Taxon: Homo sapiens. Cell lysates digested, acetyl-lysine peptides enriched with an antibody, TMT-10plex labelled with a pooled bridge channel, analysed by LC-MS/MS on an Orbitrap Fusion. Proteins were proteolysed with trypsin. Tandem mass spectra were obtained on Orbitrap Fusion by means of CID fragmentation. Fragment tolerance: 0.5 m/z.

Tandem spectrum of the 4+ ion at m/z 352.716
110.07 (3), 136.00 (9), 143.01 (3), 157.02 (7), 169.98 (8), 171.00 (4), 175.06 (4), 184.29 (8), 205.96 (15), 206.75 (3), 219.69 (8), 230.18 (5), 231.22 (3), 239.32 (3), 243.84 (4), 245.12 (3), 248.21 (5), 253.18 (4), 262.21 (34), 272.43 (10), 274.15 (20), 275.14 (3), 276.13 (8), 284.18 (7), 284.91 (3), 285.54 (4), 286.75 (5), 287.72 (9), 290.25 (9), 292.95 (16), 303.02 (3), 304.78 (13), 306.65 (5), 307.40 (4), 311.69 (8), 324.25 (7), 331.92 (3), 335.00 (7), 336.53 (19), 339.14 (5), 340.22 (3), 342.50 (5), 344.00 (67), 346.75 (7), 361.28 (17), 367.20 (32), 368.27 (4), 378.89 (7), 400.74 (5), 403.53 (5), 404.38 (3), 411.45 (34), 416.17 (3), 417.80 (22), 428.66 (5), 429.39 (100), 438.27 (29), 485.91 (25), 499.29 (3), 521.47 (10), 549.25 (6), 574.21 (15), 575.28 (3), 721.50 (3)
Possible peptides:
1. (tmt)-HALGLLYHVR (99%)
PTMs: a TMT 6/10/11-plex tag on the N-terminus | Elemental formula: C63[13C]4H107N18[15N]O14 | Bond coverage: 9 of 9 | Source protein: Coatomer subunit gamma-1 (COPG1, Q9Y678) | Location: 195-204 | Protein's organism: Homo sapiens | Peptide ends: one end was not made by the enzyme
Assigned peaks: 429.39 y7++ | 344.00 y5++ | 367.20 b1 | 438.27 b2 | 485.91 y8++ | 417.80 b6++ | 274.15 y2 | 361.28 b5++ | 574.21 y4 | 304.78 b4++ | 521.47 y9++ | 287.72 y4++ | 136.00 Imm-Y | 276.13 b3++ | 400.74 y6++ | 175.06 y1 | 368.27 b1 isotope | 575.28 y4 isotope | 721.50 b5 | 499.29 b7++ | 110.07 Imm-H